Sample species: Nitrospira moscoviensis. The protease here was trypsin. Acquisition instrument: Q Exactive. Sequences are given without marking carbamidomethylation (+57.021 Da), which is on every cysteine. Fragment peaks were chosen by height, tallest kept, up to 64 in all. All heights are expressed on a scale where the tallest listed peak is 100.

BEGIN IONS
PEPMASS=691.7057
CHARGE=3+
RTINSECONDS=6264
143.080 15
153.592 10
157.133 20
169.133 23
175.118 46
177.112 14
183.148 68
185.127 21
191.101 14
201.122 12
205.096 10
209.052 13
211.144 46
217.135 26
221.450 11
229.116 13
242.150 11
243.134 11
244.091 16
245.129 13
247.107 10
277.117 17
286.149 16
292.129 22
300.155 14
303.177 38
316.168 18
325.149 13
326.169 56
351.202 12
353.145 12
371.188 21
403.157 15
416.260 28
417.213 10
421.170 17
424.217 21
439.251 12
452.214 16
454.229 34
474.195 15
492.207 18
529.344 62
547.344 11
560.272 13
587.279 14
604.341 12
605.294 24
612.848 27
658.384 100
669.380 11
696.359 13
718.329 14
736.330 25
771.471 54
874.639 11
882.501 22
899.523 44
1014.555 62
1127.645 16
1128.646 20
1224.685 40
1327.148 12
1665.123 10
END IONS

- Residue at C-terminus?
  Arginine, written R.

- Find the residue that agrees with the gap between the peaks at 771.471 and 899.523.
  Gap 128.052: glutamine (Q), residue mass 128.059.

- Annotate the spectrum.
  * 175.12 = y1
* 303.18 = y2
* 416.26 = y3
* 529.34 = y4
* 658.38 = y5
* 771.47 = y6
* 899.52 = y7
* 1014.56 = y8
* 1127.65 = y9
* 1224.69 = y10
* 612.85 = y10^2
* 292.13 = b3
* 421.17 = b4
* 492.21 = b5
* 605.29 = b6
* 736.33 = b7
* 286.15 = y2-NH3
* 882.50 = y7-NH3
* 604.34 = y10-NH3^2
* 403.16 = b4-H2O
* 474.20 = b5-H2O
* 587.28 = b6-H2O
* 718.33 = b7-H2O
* 157.13 = internal-AL-CO
* 183.15 = internal-LP-CO
* 185.13 = internal-AL
* 201.12 = internal-LD-CO
* 205.10 = internal-GF
* 211.14 = internal-LP
* 217.14 = internal-LM-CO
* 229.12 = internal-LD
* 242.15 = internal-QL
* 243.13 = internal-LE
* 244.09 = internal-DQ
* 245.13 = internal-LM
* 277.12 = internal-FE
* 316.17 = internal-ALM
* 326.17 = internal-PLD
* 371.19 = internal-QLE
* 439.25 = internal-LPLD
* 454.23 = internal-PLDQ
* 696.36 = internal-PLDQLE
* 1128.65 = y9 13C

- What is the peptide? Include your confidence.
  SGFEALMLPLDQLELLQR (prob. 99%)

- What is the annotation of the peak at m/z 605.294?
  m/z 605.294 is labelled b6, which refers to the first 6 residues (SGFEAL), charge 1+.

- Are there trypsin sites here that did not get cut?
  The peptide contains none.

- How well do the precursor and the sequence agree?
  -1.1 ppm, based on a calculated m/z of 691.7065.